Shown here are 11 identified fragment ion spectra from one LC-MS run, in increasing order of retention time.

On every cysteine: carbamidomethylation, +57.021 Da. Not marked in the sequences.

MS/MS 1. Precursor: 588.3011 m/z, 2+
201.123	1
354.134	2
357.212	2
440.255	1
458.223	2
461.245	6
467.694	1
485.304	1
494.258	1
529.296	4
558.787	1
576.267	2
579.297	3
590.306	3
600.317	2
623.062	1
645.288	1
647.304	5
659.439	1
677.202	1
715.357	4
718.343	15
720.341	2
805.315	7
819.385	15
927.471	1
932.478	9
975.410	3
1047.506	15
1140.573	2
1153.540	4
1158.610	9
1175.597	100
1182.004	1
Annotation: {"y4": 461.245, "y5 +D": 576.267, "y6 +A": 647.304, "y7 +A": 718.343, "y8 +T": 819.385, "y9 +L": 932.478, "y10 +D": 1047.506, "b3 +KDL": 357.212, "b5 +TA": 529.296, "b7 +AD": 715.357, "y9-NH3 2+": 458.223, "b4-H2O": 440.255, "precursor-H2O 2+": 579.297, "precursor": 1175.597}
Peptide: KDLTAADGQTR
ID confidence: firm, 99%

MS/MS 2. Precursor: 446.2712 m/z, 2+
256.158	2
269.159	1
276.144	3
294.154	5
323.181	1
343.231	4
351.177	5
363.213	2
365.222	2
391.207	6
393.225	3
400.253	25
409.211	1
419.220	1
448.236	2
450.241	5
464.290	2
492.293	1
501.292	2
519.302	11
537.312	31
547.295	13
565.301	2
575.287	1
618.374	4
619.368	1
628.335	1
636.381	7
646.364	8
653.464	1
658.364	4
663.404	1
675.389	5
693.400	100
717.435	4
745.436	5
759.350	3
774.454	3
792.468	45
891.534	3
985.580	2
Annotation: {"y3 +PVK": 343.231, "y4 +G": 400.253, "y5 +H": 537.312, "y5 2+": 269.159, "y6 +V": 636.381, "y7 +G": 693.400, "y8 +V": 792.468, "b5": 492.293, "b7 +GP": 646.364, "b8 +V": 745.436, "a8": 717.435, "precursor": 891.534, "internal GVH": 294.154, "internal GVHG": 351.177, "internal VHGP": 391.207, "internal VGVH": 393.225}
Peptide: VVGVHGPVK
ID confidence: firm, 99%

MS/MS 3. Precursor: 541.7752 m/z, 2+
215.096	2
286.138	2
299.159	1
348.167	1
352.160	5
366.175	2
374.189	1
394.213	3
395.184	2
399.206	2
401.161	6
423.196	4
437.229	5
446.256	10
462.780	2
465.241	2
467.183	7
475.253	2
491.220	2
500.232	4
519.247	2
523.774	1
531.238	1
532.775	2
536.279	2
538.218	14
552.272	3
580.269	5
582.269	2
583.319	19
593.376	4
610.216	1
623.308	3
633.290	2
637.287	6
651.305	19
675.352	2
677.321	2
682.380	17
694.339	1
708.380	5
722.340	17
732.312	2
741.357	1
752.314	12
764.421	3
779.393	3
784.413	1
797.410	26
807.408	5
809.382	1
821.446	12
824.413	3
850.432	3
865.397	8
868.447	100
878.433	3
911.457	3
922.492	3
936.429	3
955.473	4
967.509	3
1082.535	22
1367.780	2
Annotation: {"y4": 446.256, "y5 +H": 583.319, "y6 +V": 682.380, "y7 +D": 797.410, "y7 2+": 399.206, "y8 +A": 868.447, "y9 +V": 967.509, "b3 +DVA": 286.138, "b4 +D": 401.161, "b5 +V": 500.232, "b6 +H": 637.287, "b7 +D": 752.314, "b8 +I": 865.397, "b9 +A": 936.429, "y7-H2O": 779.393, "y8-H2O": 850.432, "y9-H2O 2+": 475.253, "precursor-H2O 2+": 532.775, "precursor": 1082.535, "internal DVH": 352.160, "internal HDI": 366.175, "internal ADVH": 423.196, "internal VHDI": 465.241, "internal DVHD": 467.183}
Peptide: DVADVHDIAK
ID confidence: firm, 99%

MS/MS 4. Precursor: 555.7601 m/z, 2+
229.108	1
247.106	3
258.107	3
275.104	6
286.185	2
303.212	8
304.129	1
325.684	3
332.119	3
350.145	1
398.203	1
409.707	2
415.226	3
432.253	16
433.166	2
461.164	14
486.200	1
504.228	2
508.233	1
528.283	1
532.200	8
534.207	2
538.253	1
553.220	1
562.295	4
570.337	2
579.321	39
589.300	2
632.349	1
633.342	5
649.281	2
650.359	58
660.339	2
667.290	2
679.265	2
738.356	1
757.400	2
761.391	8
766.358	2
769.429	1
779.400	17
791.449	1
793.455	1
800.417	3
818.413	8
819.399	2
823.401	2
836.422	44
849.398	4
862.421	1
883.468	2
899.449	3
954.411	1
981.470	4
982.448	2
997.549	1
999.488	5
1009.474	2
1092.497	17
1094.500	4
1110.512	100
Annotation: {"y2 +KR": 303.212, "y3 +E": 432.253, "y4 +F": 579.321, "y5 +A": 650.359, "y5 2+": 325.684, "y6 +E": 779.400, "y7 +G": 836.422, "y8 +Y": 999.488, "b2 +[Gln->pyro-Glu]-QY": 275.104, "b3 +G": 332.119, "b4 +E": 461.164, "b5 +A": 532.200, "b6 +F": 679.265, "y2-NH3": 286.185, "y3-NH3": 415.226, "y4-NH3": 562.295, "y5-H2O": 632.349, "y6-H2O": 761.391, "y7-H2O": 818.413, "y7-NH3": 819.399, "y7-H2O 2+": 409.707, "y8-H2O": 981.470, "y8-NH3": 982.448, "a2": 247.106, "a3": 304.129, "a4": 433.166, "precursor": 1110.512, "internal GEA": 258.107}
Peptide: [Gln->pyro-Glu]-QYGEAFEKR
ID confidence: firm, 99%

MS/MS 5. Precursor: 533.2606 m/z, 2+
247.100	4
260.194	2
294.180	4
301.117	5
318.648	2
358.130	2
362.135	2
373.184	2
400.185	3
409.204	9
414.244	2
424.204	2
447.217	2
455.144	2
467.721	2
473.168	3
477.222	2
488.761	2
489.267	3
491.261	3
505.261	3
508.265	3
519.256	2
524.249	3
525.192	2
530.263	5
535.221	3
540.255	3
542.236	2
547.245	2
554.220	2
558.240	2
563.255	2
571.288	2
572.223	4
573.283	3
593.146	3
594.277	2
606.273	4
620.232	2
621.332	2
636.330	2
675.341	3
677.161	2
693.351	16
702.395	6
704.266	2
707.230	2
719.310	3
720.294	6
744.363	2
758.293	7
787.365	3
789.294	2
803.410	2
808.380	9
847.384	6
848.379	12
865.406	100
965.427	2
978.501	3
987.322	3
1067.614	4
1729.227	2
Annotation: {"y2 +FK": 294.180, "y3 +D": 409.204, "y5 +QV": 636.330, "y6 +G": 693.351, "y7 +D": 808.380, "y8 +G": 865.406, "y9 +L": 978.501, "y6-H2O": 675.341, "y8-H2O": 847.384, "y8-NH3": 848.379, "y8-H2O 2+": 424.204, "precursor-H2O 2+": 524.249}
Peptide: SLGDGQVDFK
ID confidence: firm, 99%

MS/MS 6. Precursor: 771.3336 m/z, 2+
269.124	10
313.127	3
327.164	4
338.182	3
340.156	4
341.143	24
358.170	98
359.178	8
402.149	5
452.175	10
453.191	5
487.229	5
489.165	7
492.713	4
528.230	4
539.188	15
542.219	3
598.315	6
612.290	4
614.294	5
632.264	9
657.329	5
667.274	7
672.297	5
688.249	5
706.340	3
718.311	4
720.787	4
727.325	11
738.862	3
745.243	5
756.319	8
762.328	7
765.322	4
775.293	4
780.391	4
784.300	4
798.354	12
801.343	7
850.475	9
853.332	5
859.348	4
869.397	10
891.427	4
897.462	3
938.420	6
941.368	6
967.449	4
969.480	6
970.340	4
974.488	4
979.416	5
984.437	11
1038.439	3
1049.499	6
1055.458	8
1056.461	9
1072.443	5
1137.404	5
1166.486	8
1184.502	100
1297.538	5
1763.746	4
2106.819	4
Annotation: {"y4": 358.170, "b7": 612.290, "b8 +D": 727.325, "b9 +A": 798.354, "b10 +A": 869.397, "b11 +D": 984.437, "b12 +A": 1055.458, "b13 +E": 1184.502, "y4-NH3": 341.143, "b13-H2O": 1166.486, "precursor-H2O 2+": 762.328, "internal PGN": 269.124, "internal PSAA": 327.164, "b12 isotope": 1056.461}
Peptide: LPSAAGDDAADAEPGNA
ID confidence: good, 90%

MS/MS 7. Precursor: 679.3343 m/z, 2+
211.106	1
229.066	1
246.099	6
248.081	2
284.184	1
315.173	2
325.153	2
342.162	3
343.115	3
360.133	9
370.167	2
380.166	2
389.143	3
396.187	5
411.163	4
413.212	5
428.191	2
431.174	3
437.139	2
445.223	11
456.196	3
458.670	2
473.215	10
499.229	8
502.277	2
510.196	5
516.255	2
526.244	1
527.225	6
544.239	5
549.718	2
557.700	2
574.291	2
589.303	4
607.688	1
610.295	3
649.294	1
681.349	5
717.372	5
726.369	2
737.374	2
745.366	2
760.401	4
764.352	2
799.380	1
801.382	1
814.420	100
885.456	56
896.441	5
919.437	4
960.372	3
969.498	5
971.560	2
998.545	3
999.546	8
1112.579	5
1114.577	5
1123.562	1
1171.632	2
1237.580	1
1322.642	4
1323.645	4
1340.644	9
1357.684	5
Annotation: {"y4": 502.277, "y5 +S": 589.303, "y6 +Q": 717.372, "y7 +P": 814.420, "y8 +A": 885.456, "y9 +I": 998.545, "y10 +N": 1112.579, "b3 +MNN": 360.133, "b4 +I": 473.215, "b2-NH3": 229.066, "b4-NH3": 456.196, "b5-H2O": 526.244, "b5-NH3": 527.225, "a4": 445.223, "internal NNIA": 413.212}
Peptide: MNNIAPQSPVMR
ID confidence: firm, 99%

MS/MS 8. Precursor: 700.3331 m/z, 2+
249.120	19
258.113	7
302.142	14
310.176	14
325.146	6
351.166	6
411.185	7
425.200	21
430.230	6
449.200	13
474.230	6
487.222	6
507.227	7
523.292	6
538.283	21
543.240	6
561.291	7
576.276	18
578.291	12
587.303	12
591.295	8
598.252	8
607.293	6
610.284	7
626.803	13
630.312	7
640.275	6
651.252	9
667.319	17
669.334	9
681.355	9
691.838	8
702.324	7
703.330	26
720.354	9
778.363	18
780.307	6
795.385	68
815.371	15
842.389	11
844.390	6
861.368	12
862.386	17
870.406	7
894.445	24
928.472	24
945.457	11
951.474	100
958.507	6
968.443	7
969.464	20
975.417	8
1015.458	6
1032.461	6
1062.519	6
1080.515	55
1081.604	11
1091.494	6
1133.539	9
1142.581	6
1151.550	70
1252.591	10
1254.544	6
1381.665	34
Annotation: {"y2 +YK": 310.176, "y3 +D": 425.200, "y4 +I": 538.283, "y5 +E": 667.319, "y6 +Q": 795.385, "y7 +V": 894.445, "y8 +G": 951.474, "y9 +E": 1080.515, "y10 +A": 1151.550, "y10 2+": 576.276, "y11 +T": 1252.591, "y11 2+": 626.803, "b2 +FT": 249.120, "b4 +AE": 449.200, "b8": 862.386, "y6-NH3": 778.363, "y9-H2O": 1062.519, "y10-H2O": 1133.539, "b3-H2O": 302.142, "b8-H2O": 844.390}
Peptide: FTAEGVQEIDYK
ID confidence: firm, 99%

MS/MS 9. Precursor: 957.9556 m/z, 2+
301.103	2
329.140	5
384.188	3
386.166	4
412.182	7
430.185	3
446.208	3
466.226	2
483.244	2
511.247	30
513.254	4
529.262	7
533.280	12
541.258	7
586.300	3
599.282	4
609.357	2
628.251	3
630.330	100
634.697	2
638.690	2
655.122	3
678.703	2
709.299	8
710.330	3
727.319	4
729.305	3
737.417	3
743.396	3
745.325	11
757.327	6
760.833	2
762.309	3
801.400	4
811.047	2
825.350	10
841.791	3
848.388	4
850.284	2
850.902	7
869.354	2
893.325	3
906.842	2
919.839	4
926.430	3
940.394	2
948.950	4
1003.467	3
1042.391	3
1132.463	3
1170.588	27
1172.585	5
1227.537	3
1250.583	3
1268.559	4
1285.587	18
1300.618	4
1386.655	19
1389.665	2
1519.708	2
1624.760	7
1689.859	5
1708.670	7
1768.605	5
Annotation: {"y5": 533.280, "y6 +P": 630.330, "y11": 1170.588, "y13 +SE": 1386.655, "y16 2+ +NTV": 850.902, "b3 +DVN": 329.140, "b4 +T": 430.185, "b5 +V": 529.262, "b7 +SE": 745.325, "b12": 1285.587, "b4-H2O": 412.182, "b5-H2O": 511.247, "b7-H2O": 727.319, "b8-NH3": 825.350, "b9-NH3": 940.394, "b12-NH3": 1268.559, "b15-NH3": 1519.708, "precursor-H2O 2+": 948.950, "internal PDSQI": 541.258}
Peptide: DVNTVSEPDSQIPPGFRG
ID confidence: good, 90%

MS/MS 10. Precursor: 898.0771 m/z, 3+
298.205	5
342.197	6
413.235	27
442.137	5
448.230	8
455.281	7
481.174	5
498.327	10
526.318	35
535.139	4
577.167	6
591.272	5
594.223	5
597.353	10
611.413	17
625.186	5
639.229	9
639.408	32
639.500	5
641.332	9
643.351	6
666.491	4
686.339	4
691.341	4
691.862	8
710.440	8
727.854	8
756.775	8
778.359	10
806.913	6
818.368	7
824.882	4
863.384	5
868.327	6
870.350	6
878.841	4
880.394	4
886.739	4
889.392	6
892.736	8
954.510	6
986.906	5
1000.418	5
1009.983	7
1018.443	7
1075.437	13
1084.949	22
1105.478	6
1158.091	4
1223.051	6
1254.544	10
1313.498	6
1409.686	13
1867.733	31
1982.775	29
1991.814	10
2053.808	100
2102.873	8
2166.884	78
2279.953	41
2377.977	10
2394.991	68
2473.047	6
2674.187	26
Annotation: {"y5": 639.229, "y7 +TQ": 868.327, "y16": 1867.733, "y17 +D": 1982.775, "y18 +A": 2053.808, "y19 +L": 2166.884, "y20 +I": 2279.953, "y21 +D": 2394.991, "y22 2+ +L": 1254.544, "b3 +ALL": 298.205, "b4 +D": 413.235, "b5 +I": 526.318, "b6 +L": 639.408, "b7 +A": 710.440, "b9 +DE": 954.510, "b13 2+": 691.862, "y19-CH4SO": 2102.873, "y19-NH3 2+": 1075.437, "y21-NH3": 2377.977, "a5": 498.327, "a6": 611.413, "internal LLDI": 455.281}
Peptide: ALLDILADEKENGPEDTTQDDDM[Oxidation]K
ID confidence: good, 90%

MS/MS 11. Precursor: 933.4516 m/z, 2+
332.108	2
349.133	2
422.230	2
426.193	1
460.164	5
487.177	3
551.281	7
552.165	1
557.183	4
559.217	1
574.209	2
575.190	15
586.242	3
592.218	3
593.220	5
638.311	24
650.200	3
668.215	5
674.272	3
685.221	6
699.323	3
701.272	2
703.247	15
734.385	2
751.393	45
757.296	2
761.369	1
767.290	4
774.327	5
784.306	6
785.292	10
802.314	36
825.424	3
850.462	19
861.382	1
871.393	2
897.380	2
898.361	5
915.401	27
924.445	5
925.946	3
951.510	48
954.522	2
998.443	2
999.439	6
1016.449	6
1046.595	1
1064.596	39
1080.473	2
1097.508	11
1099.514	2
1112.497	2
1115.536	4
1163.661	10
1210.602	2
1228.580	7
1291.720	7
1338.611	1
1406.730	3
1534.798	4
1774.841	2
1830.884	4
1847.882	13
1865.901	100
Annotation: {"y4": 551.281, "y5 +S": 638.311, "y6 +L": 751.393, "y7 +V": 850.462, "y8 +T": 951.510, "y9 +I": 1064.596, "y10 +V": 1163.661, "y11 +Q": 1291.720, "y12 +D": 1406.730, "y13 +Q": 1534.798, "y14 2+ +D": 825.424, "b3 +TDD": 332.108, "b4 +Q": 460.164, "b5 +D": 575.190, "b6 +Q": 703.247, "b7 +V": 802.314, "b8 +I": 915.401, "b9 +T": 1016.449, "y9-H2O": 1046.595, "b5-H2O": 557.183, "b7-H2O": 784.306, "b7-NH3": 785.292, "b8-H2O": 897.380, "b8-NH3": 898.361, "b9-H2O": 998.443, "b10-H2O": 1097.508, "b11-H2O": 1210.602, "a7": 774.327, "precursor-H2O 2+": 924.445, "precursor": 1865.901, "internal DQDQ": 487.177}
Peptide: TDDQDQVITVLSEQFK
ID confidence: firm, 99%

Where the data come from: The digestion used trypsin. Source instrument: timsTOF Pro.